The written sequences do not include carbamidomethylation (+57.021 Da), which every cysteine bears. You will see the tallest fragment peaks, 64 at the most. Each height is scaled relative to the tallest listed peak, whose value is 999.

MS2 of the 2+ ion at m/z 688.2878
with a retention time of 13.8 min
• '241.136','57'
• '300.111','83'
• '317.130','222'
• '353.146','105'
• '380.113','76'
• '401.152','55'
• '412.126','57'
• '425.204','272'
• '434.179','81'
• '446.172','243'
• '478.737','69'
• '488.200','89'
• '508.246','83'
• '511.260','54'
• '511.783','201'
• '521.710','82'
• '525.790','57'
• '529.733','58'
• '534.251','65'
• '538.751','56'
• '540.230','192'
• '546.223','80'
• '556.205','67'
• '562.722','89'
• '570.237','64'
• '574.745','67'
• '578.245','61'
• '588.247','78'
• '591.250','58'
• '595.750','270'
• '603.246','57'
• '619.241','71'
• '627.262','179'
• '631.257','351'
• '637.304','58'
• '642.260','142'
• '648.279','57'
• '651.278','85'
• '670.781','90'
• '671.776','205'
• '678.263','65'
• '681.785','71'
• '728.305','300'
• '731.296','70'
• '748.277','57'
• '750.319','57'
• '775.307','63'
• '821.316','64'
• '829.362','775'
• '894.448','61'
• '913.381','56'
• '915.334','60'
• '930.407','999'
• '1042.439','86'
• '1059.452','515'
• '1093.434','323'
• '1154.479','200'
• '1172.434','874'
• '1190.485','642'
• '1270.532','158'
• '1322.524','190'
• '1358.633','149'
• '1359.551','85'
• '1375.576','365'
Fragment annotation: 425.204 [y3+] | 540.230 [y4+] | 627.262 [y5+] | 728.305 [y6+] | 829.362 [y7+] | 930.407 [y8+] | 1059.452 [y9+] | 1190.485 [y10+] | 595.750 [y10++] | 317.130 [b3+] | 446.172 [b4+] | 913.381 [y8-NH3+] | 521.710 [y9-NH3++] | 731.296 [b7-H2O+] | 1375.576 [precursor+]
Shortlist:
1. GQMETTTSDYDK: 99%
Modified residues: none
Calculated monoisotopic mass: 1374.5609 Da
Cleavages seen: 8 of 11
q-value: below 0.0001
Protein's organism: Flavobacterium johnsoniae

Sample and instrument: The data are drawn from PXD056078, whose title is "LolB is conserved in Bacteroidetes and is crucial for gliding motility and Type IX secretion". The sample was obtained from Flavobacterium johnsoniae. The digestion used trypsin. Data acquired on timsTOF Pro.